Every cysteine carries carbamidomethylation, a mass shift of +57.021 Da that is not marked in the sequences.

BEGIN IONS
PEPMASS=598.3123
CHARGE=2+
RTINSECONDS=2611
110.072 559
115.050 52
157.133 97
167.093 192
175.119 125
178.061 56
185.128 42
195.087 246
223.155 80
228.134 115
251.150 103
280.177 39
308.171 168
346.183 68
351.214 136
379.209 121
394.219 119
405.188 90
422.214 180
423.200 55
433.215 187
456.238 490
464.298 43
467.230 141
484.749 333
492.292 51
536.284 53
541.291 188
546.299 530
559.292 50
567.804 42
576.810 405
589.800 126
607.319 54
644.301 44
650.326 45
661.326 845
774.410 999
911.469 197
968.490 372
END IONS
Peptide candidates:
  [Carbamyl]-ALGHLDLSGNR, 90%
Error: -0.4 ppm | Explained intensity: 82% | Bonds covered: 9 of 10 | Species: Homo sapiens | Precursor neutral mass: 1194.610 Da
Explained peaks: Imm-H 110.072, b1 115.050, internal GH-CO 167.093, y1 175.119, internal GH 195.087, internal HL-CO 223.155, b2 228.134, internal HL 251.150, internal LGH 308.171, y3 346.183, a4 394.219, b4 422.214, internal GHLD 423.200, y4 433.215, y8++ 456.238, y9++ 484.749, y10++ 541.291, y5 546.299, p-NH3++ 589.800, y6-NH3 644.301, b6 650.326, y6 661.326, y7 774.410, y8 911.469, y9 968.490

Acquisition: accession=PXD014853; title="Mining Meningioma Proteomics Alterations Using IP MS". The specimen is from Homo sapiens. Tumor tissue lysate precleared on Protein G beads, immunoprecipitated with antibody-conjugated beads against ANXA2, complex separated by SDS-PAGE, trypsin digested; LC-MS/MS on Q Exactive Orbitrap, analyzed in Proteome Discoverer. Experimental condition: material: brain tumor tissue lysate; treatment: immunoprecipitation with anti-ANXA2 antibody; extract: ANXA2 immunoprecipitate, SDS-PAGE separated. The protein sample was treated with trypsin for digestion. Measured on Q Exactive (HCD).